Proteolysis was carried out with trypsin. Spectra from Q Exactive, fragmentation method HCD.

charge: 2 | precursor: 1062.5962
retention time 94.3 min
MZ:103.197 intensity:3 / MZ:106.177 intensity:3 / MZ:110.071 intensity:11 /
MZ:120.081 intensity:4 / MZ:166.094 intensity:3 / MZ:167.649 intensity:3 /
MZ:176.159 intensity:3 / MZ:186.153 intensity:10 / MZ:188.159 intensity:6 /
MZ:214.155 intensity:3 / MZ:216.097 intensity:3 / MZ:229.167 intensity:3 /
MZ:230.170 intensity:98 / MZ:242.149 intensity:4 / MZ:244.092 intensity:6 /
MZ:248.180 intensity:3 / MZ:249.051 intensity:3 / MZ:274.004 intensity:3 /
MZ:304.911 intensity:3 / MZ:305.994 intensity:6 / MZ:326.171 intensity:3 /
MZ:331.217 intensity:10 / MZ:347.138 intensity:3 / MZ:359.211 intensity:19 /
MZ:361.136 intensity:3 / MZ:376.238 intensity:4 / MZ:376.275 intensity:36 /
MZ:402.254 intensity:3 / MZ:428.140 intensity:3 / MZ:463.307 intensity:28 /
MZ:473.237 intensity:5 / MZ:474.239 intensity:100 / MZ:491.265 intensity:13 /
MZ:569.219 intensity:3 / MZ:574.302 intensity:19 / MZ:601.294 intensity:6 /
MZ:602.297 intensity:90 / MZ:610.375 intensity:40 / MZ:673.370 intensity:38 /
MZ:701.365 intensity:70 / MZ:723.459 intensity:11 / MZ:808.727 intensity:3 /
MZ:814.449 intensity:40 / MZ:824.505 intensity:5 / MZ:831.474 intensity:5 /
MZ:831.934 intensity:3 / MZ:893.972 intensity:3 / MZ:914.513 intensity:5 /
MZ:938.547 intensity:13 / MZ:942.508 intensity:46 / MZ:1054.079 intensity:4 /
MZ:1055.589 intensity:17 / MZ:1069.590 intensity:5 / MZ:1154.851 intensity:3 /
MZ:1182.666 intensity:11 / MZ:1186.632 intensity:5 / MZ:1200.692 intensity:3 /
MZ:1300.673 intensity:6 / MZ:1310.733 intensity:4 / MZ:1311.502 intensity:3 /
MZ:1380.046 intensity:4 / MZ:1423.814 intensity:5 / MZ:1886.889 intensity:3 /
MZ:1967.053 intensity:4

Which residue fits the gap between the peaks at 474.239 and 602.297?
The match is glutamine (Q): gap 128.058, residue mass 128.059.

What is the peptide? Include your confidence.
(tmt)-EDQVIQLMNTIFSK(tmt)
Probability: 99%
Alternative assignments: none close

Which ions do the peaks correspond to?
* 376.275 = y1
* 463.307 = y2
* 610.375 = y3
* 723.459 = y4
* 824.505 = y5
* 938.547 = y6
* 1069.590 = y7
* 1182.666 = y8
* 1310.733 = y9
* 1423.814 = y10
* 359.211 = b1
* 474.239 = b2
* 602.297 = b3
* 701.365 = b4
* 814.449 = b5
* 942.508 = b6
* 1055.589 = b7
* 1186.632 = b8
* 1300.673 = b9
* 331.217 = a1
* 574.302 = a3
* 673.370 = a4
* 914.513 = a6
* 1054.079 = parent-NH3++
* 214.155 = int. IQ-CO
* 216.097 = int. NT
* 242.149 = int. IQ
* 244.092 = int. DQ
* 347.138 = int. MNT
* 120.081 = F immonium
* 230.170 = whole tag

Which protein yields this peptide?
Dolichyl-diphosphooligosaccharide--protein glycosyltransferase subunit 2 (Rpn2, Q9DBG6), residues 230 to 243.

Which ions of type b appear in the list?
b1, b2, b3, b4, b5, b6, b7, b8 and b9.

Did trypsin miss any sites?
Count: 0.

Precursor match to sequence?
Theoretical m/z 1062.5924; mass error +3.6 ppm.